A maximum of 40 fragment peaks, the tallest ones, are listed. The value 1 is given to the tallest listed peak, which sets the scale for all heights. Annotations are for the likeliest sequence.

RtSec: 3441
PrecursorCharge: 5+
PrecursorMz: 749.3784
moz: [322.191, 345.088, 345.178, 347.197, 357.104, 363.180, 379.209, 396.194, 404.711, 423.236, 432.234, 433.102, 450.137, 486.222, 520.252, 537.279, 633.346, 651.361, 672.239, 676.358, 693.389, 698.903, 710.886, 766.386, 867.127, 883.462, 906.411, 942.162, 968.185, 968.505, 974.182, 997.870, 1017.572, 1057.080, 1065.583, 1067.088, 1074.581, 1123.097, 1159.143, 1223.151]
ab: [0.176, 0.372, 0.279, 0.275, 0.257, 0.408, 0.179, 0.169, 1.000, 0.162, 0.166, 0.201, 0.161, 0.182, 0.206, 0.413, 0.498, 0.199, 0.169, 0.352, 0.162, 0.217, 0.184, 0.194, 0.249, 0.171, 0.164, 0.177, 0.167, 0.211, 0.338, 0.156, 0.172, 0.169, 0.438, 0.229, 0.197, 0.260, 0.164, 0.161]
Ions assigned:
* 404.711 = y6++
* 537.279 = y4
* 363.180 = internal-PQH
* 345.088 = b3-H2O
* 676.358 = y5-NH3
* 347.197 = y5++
* 520.252 = y4-NH3
* 322.191 = y2
* 396.194 = y6-NH3++
* 906.411 = y7-NH3
* 423.236 = y3
* 693.389 = y5
* 450.137 = b4
ID: C(+57.02)SDSDGLAPPQHLIRVEGNLRVEYLDDRNTFR (confidence 60%) / none of these (confidence 40%)

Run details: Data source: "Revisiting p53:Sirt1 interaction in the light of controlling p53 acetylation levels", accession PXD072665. This sample is of Homo sapiens origin. Conditions of this sample: material: recombinant Sirt1; treatment: DSBU cross-linking; extract: AspN and trypsin digest. Digestion enzyme: trypsin.